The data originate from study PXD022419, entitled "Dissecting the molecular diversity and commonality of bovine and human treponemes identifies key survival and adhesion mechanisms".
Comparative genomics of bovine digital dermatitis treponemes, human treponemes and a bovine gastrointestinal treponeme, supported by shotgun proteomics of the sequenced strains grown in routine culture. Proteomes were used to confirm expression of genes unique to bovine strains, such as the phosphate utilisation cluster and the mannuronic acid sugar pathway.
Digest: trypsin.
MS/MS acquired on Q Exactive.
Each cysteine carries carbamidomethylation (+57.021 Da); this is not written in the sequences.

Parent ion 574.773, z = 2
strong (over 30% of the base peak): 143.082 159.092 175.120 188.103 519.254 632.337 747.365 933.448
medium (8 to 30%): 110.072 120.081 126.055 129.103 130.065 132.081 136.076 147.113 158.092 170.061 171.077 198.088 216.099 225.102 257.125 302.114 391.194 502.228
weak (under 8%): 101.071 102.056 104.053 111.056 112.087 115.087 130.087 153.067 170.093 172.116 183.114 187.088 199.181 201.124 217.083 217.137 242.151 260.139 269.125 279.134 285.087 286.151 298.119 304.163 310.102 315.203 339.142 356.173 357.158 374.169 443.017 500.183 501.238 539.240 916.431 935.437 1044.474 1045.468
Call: NTWDIQSER (99%)
PTMs: none
Molecular formula: C48H73N15O18
Monoisotopic mass: 1147.5258 Da
Backbone bonds with an ion: 7 of 8
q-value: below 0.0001
Observed mass: 1147.531 Da
Peak assignments: 101.071 (Imm-Q); 102.056 (Imm-E); 112.087 (Imm-R-NH3); 158.092 (y1-NH3); 159.092 (Imm-W); 175.120 (y1); 188.103 (a2); 198.088 (b2-H2O); 216.099 (b2); 217.083 (internal-SE); 242.151 (internal-IQ); 286.151 (y2-H2O); 302.114 (internal-WD); 304.163 (y2); 374.169 (y3-NH3); 391.194 (y3); 500.183 (b4-NH3); 501.238 (y4-H2O); 502.228 (y4-NH3); 519.254 (y4); 632.337 (y5); 747.365 (y6); 933.448 (y7)